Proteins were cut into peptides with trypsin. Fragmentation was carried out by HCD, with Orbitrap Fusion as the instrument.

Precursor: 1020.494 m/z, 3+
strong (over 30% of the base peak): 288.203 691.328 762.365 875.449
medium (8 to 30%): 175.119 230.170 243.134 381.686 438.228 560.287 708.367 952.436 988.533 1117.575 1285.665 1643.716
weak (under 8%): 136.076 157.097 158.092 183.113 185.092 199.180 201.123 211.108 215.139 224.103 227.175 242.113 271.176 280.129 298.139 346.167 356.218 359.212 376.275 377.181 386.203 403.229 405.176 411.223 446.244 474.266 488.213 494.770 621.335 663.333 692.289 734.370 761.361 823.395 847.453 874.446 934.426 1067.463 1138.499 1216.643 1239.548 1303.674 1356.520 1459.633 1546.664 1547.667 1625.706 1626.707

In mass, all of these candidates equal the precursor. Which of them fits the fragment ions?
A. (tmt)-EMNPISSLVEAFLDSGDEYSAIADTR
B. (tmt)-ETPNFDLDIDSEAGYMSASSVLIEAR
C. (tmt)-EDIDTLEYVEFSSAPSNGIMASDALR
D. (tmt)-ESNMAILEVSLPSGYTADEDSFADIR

D

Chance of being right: 99%
Labelled peaks:
- 175.12: y1
- 288.20: y2
- 403.23: y3
- 474.27: y4
- 621.34: y5
- 708.37: y6
- 823.40: y7
- 952.44: y8
- 1067.46: y9
- 1138.50: y10
- 1239.55: y11
- 1459.63: y13
- 1546.66: y14
- 1643.72: y15
- 359.21: b1
- 446.24: b2
- 560.29: b3
- 691.33: b4
- 762.37: b5
- 875.45: b6
- 988.53: b7
- 1117.58: b8
- 1216.64: b9
- 1303.67: b10
- 158.09: y1-NH3
- 271.18: y2-NH3
- 386.20: y3-NH3
- 934.43: y8-H2O
- 1625.71: y15-H2O
- 1285.67: b10-H2O
- 663.33: a4
- 734.37: a5
- 847.45: a6
- 157.10: internal-PS-CO
- 183.11: internal-SL-H2O
- 185.09: internal-PS
- 199.18: internal-IL-CO
- 201.12: internal-SL
- 215.14: internal-LE-CO
- 224.10: internal-PSG-H2O
- 227.18: internal-IL
- 242.11: internal-PSG
- 243.13: internal-LE
- 356.22: internal-ILE
- 405.18: internal-PSGY
- 136.08: immonium Y
- 230.17: intact tag
- 1547.67: y14 M+1
- 1626.71: y15-H2O M+1